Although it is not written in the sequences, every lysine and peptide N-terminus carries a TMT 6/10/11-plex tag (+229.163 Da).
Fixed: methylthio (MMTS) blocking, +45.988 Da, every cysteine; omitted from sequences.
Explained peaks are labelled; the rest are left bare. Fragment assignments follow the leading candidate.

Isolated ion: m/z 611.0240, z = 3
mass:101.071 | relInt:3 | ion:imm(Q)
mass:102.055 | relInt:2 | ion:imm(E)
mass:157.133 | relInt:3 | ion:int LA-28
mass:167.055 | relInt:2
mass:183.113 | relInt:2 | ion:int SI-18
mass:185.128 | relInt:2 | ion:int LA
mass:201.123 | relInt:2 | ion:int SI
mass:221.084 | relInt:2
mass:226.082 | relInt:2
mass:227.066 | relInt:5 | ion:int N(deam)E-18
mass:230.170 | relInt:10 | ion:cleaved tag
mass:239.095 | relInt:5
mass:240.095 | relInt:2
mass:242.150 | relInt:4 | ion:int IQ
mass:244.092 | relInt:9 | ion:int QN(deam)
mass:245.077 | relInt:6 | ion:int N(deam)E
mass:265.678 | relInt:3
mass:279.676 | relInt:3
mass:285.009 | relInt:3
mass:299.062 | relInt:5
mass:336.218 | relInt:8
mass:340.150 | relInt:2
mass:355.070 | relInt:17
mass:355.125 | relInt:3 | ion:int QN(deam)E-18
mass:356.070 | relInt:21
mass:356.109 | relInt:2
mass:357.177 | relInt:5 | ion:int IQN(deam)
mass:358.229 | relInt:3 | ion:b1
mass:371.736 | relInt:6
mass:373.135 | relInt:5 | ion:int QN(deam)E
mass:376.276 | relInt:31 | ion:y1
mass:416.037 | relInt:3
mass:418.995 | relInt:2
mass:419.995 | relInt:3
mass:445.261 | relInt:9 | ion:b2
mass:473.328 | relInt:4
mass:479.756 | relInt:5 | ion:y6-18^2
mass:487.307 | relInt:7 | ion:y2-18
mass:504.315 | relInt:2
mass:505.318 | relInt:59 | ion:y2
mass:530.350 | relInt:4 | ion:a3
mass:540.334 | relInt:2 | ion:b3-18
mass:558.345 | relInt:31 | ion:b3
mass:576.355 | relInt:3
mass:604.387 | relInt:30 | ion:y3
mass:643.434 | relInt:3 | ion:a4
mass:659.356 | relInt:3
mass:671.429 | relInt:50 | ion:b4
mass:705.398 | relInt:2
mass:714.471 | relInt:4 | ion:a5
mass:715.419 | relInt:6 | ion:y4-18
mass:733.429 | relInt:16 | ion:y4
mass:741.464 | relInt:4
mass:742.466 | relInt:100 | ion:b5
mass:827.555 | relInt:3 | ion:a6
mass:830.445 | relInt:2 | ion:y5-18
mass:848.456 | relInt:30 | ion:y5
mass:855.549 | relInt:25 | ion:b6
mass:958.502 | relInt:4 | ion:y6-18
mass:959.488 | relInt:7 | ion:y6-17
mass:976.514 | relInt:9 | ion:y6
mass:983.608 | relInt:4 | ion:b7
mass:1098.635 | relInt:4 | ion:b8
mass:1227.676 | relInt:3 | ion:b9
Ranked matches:
  QSILAIQN(deam)EVEK, 0.99
Calculated mass: 1830.0504 Da | Mass error: -0.1 ppm | Matched intensity: 83% | Cleavages seen: 11 of 11 | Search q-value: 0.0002 | Organism: Mus musculus | Neutral mass: 1830.050 Da | Residues the ladder does not order: none

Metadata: Material from Mus musculus was analysed. The sample: strain: C57BL/6J; material: quadriceps muscle; extract: TiO2 phosphopeptide enrichment (acetyl-lysine flow-through); sex: female; mixed groups: young, aged, aged + Corylin, pooled reference. Proteolytic enzyme: trypsin. Instrument for these spectra: Orbitrap Fusion Lumos.